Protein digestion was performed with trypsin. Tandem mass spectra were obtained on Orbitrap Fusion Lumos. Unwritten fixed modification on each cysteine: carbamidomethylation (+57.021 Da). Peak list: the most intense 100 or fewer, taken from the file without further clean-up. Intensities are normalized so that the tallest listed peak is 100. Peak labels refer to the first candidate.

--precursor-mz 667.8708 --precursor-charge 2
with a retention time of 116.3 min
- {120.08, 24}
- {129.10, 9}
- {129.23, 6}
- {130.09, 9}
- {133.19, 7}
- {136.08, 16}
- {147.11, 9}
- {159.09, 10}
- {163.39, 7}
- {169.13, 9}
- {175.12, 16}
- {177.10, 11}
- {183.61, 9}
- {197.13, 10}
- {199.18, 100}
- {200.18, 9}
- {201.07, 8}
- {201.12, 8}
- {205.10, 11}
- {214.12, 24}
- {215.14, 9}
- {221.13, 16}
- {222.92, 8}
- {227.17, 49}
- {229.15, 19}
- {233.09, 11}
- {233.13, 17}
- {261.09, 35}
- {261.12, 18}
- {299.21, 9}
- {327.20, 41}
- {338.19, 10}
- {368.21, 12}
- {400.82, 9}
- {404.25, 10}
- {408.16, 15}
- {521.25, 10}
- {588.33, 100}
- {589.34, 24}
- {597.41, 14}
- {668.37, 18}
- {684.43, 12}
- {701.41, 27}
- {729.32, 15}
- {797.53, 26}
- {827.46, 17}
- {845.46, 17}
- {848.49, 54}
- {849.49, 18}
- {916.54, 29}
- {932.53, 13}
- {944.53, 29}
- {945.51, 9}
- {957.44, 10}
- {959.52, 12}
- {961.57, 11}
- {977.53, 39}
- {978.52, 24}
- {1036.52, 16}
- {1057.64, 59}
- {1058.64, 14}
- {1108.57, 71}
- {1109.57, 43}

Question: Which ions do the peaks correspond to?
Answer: y1 +K 147.11, y4 +GSL 404.25, y6 +PS 588.33, y7 +L 701.41, y8 +F 848.49, y9 +E 977.53, y10 +M 1108.57, b2 +LI 227.17, y1-18 129.10, y1-17 130.09, y9-18 959.52, a2 199.18, SL internal 201.12, ME-28 internal 233.09, ME internal 261.09, MEF internal 408.16, immonium F 120.08, a2 13C 200.18, y6 13C 589.34, y8 13C 849.49, y10 13C 1109.57

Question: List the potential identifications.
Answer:
* LIMEFLPSGSLK [99%]
Another precursor seems to contribute: RPNPPPVSVPYLSPLVLR/3 at m/z 667.72, with y1 175.12, y6 684.43, y7 797.53, b8 845.46, b9 944.53, y9 1057.64